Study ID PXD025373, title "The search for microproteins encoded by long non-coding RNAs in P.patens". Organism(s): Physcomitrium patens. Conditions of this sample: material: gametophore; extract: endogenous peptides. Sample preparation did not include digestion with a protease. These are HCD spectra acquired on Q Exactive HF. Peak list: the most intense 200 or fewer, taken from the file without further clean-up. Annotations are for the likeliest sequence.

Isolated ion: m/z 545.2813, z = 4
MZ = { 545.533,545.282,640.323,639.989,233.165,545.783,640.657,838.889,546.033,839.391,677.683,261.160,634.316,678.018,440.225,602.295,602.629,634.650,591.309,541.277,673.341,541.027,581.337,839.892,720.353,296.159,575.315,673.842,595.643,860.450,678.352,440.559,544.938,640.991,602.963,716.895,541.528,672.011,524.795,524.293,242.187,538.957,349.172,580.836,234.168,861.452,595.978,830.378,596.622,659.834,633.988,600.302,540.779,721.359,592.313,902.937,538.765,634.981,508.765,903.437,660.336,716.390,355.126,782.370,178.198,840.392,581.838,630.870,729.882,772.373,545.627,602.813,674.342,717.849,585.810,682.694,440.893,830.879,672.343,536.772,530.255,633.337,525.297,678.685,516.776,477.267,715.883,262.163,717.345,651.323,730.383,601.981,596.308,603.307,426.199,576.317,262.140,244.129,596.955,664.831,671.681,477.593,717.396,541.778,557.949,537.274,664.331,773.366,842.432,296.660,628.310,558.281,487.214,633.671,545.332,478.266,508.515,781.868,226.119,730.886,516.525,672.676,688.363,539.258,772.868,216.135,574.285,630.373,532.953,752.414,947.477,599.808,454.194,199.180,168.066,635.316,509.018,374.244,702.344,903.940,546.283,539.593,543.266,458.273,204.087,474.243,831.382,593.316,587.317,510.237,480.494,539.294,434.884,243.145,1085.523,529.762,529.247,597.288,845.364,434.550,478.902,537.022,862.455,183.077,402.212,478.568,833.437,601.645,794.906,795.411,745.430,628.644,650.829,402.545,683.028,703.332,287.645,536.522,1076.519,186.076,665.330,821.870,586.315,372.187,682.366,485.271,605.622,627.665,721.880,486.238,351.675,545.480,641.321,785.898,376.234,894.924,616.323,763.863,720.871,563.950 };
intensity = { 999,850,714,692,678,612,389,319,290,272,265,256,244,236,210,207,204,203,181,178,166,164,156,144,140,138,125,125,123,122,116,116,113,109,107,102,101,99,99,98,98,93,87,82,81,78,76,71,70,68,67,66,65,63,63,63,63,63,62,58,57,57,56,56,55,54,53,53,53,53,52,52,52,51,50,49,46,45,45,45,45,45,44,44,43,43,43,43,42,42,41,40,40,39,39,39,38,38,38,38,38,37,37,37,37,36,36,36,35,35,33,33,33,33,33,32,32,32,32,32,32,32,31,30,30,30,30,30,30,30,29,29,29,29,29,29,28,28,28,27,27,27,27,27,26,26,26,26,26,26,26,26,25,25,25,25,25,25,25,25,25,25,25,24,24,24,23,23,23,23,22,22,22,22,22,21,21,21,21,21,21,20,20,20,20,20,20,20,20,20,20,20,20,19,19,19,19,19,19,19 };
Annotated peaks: 216.14 (int KS), 233.17 (a2+), 234.17 (a2+ isotope), 242.19 (int LK), 243.15 (int KN), 244.13 (y2-H2O+), 261.16 (b2+), 262.14 (y2+), 262.16 (b2+ isotope), 287.65 (y5-NH3++), 296.16 (y5++), 296.66 (y5++ isotope), 349.17 (y3+), 351.68 (y6-H2O++), 372.19 (int KNE), 374.24 (b3+), 402.21 (y10+++), 402.55 (y10+++ isotope), 440.23 (y11+++), 440.56 (y11+++ isotope), 440.89 (y11+++ 2nd isotope), 458.27 (int NKSK), 474.24 (y8++), 477.27 (y4+), 478.57 (y12+++), 478.90 (y12+++ isotope), 485.27 (int LKNE), 487.21 (int KNED), 508.52 (y17++++), 508.77 (y17++++ isotope), 509.02 (y17++++ 2nd isotope), 529.76 (y9-H2O++), 530.26 (y9-NH3++), 538.77 (y9++), 540.78 (precursor-H2O++++), 541.03 (precursor-NH3++++), 541.28 (precursor-NH3++++ isotope), 541.53 (precursor-NH3++++ 2nd isotope), 541.78 (precursor-NH3++++ 3rd isotope), 545.28 (precursor++++), 545.53 (precursor++++ isotope), 545.78 (precursor++++ 2nd isotope), 546.03 (precursor++++ 3rd isotope), 574.29 (y5-NH3+), 591.31 (y5+), 592.31 (y5+ isotope), 593.32 (y5+ 2nd isotope), 602.30 (y15+++), 602.63 (y15+++ isotope), 602.81 (y10++), 602.96 (y15+++ 2nd isotope), 616.32 (b10++), 639.99 (y16+++), 640.32 (y16+++ isotope), 640.66 (y16+++ 2nd isotope), 640.99 (y16+++ 3rd isotope), 650.83 (y11-H2O++), 651.32 (y11-NH3++), 659.83 (y11++), 660.34 (y11++ isotope), 664.33 (b11-H2O++), 664.83 (b11-NH3++), 665.33 (b11-NH3++ isotope), 673.34 (b11++), 673.84 (b11++ isotope), 674.34 (b11++ 2nd isotope), 677.68 (y17+++), 678.02 (y17+++ isotope), 678.35 (y17+++ 2nd isotope), 678.69 (y17+++ 3rd isotope), 682.37 (b17+++), 682.69 (b17+++ isotope), 683.03 (b17+++ 2nd isotope), 702.34 (y6-H2O+), 703.33 (y6-NH3+), 717.35 (y12++), 717.85 (y12++ isotope), 720.35 (y6+), 720.87 (b12-H2O++), 721.36 (y6+ isotope), 729.88 (b12++), 730.38 (b12++ isotope), 730.89 (b12++ 2nd isotope), 745.43 (b6+), 781.87 (y13++), 782.37 (y13++ isotope), 785.90 (b13-NH3++), 830.38 (y14-NH3++), 830.88 (y14-NH3++ isotope), 831.38 (y14-NH3++ 2nd isotope), 833.44 (y7+), 838.89 (y14++), 839.39 (y14++ isotope), 839.89 (y14++ 2nd isotope), 840.39 (y14++ 3rd isotope), 860.45 (b7+), 861.45 (b7+ isotope), 862.46 (b7+ 2nd isotope), 902.94 (y15++), 903.44 (y15++ isotope), 903.94 (y15++ 2nd isotope), 947.48 (y8+), 1076.52 (y9+)
Top candidate: FLLKNEDNKENIENKSKD
Confidence in the match: high
Other possibilities: n/a
Modified residues: none
Precursor mass error: -0.2 ppm
Explained intensity: 73%
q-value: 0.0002
Species: Physcomitrium patens
Neutral mass: 2177.096 Da